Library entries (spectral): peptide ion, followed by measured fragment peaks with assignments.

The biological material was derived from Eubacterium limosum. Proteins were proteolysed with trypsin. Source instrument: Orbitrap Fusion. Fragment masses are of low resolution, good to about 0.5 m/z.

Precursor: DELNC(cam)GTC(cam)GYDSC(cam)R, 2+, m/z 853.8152
<pre>
[358.26,5] b3;
[422.18,17] y3;
[472.30,5] b4;
[537.25,32] y4;
[538.19,10] y4 13C;
[622.45,4];
[632.26,11] b5;
[633.25,4] b5 13C;
[666.57,5];
[675.52,31] y11++;
[700.31,7] y5;
[706.39,5];
[723.00,9] y12-H2O++;
[724.56,5];
[732.05,27] y12++;
[732.86,5];
[756.48,5];
[757.29,25] y6;
[758.31,11] y6 13C;
[773.39,4] b7-NH3;
[790.43,8] b7;
[791.36,5] b7 13C;
[796.62,4];
[799.90,7];
[802.04,100];
[802.86,9];
[805.51,5];
[818.07,5];
[819.53,5];
[827.22,5];
[828.19,4];
[836.17,24];
[837.02,11];
[841.68,6];
[845.16,42] prec-H2O++;
[845.99,18];
[846.73,4];
[915.40,4];
[917.45,19] y7;
[918.48,15];
[919.41,4];
[933.38,6] b8-NH3;
[948.74,5];
[1018.46,11] y8;
[1019.46,4] y8 13C;
[1075.49,30] y9;
[1076.51,17] y9 13C;
[1077.59,5];
[1150.73,4];
[1152.55,6] b10-H2O;
[1153.52,5];
[1154.47,5];
[1170.66,9];
[1171.48,6];
[1172.36,4];
[1235.54,26] y10;
[1236.58,17] y10 13C;
[1237.59,9];
[1243.72,11];
[1285.55,9] b11;
[1286.62,6] b11 13C;
[1319.71,5];
[1349.60,15] y11;
[1350.64,6] y11 13C
</pre>
How sure: very strong

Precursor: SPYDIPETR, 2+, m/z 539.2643
<pre>
[185.06,1];
[212.07,2];
[230.13,1];
[233.21,2];
[252.31,1];
[261.27,2];
[276.26,23] y2;
[277.22,3];
[278.11,2];
[279.40,10];
[308.62,3];
[348.22,12] b3;
[376.22,2];
[392.24,7];
[400.13,4];
[405.17,5] y3;
[413.35,1];
[428.32,2];
[433.30,1];
[438.80,2];
[444.53,2];
[447.47,18] y7++;
[452.59,1];
[457.18,6];
[457.97,8];
[463.18,28] b4;
[464.46,2];
[472.26,1];
[486.81,2];
[495.90,27] y8++;
[496.78,5];
[502.28,100] y4;
[503.26,17] y4 13C;
[504.26,2];
[513.39,2];
[517.01,1];
[530.16,22] prec-H2O++;
[531.05,9];
[532.85,1];
[548.31,9] a5;
[549.56,1];
[558.28,7] b5-H2O;
[559.36,2] b5-H2O 13C;
[576.29,35] b5;
[577.33,12] b5 13C;
[615.32,29] y5;
[616.33,8] y5 13C;
[633.50,1];
[644.32,3];
[688.46,2];
[701.41,1];
[708.82,2];
[712.29,1];
[730.38,27] y6;
[731.50,15] y6 13C;
[732.33,1];
[802.52,11] b7;
[803.39,5] b7 13C;
[816.24,1];
[817.46,2];
[891.41,1];
[893.44,21] y7;
[894.58,8] y7 13C;
[903.38,2] b8
</pre>
How sure: very strong